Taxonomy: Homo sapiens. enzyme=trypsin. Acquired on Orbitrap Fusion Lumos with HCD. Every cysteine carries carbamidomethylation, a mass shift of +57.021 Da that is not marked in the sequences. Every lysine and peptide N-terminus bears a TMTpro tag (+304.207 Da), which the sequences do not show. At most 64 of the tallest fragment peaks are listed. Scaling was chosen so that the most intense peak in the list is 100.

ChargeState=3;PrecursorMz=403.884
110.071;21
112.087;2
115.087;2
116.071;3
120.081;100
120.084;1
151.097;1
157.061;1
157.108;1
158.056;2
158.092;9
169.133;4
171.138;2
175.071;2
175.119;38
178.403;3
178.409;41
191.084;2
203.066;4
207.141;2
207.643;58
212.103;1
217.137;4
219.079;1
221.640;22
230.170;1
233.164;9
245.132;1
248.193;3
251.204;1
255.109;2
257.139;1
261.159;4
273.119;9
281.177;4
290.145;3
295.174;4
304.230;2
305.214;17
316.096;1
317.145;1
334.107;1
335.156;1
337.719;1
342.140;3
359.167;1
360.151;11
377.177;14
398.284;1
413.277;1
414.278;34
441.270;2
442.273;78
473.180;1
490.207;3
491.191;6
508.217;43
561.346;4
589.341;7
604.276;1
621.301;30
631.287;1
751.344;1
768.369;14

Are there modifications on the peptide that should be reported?
Nope.

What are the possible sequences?
1. HFLMSDR 0.99

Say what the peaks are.
m/z 175.12: y1
m/z 290.15: y2
m/z 377.18: y3
m/z 508.22: y4
m/z 621.30: y5
m/z 768.37: y6
m/z 442.27: b1
m/z 221.64: b1^2
m/z 589.34: b2
m/z 295.17: b2^2
m/z 157.11: y1-H2O
m/z 158.09: y1-NH3
m/z 273.12: y2-NH3
m/z 359.17: y3-H2O
m/z 360.15: y3-NH3
m/z 490.21: y4-H2O
m/z 491.19: y4-NH3
m/z 604.28: y5-NH3
m/z 751.34: y6-NH3
m/z 414.28: a1
m/z 561.35: a2
m/z 175.07: internal-SD-CO
m/z 191.08: internal-MS-CO
m/z 203.07: internal-SD
m/z 217.14: internal-LM-CO
m/z 219.08: internal-MS
m/z 233.16: internal-FL-CO
m/z 245.13: internal-LM
m/z 261.16: internal-FL
m/z 316.10: internal-MSD-H2O
m/z 334.11: internal-MSD
m/z 110.07: imm(H)
m/z 112.09: imm(R-NH3)
m/z 120.08: imm(F)
m/z 305.21: whole tag

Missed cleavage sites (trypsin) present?
The peptide contains none.

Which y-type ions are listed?
y1, y2, y3, y4, y5 and y6.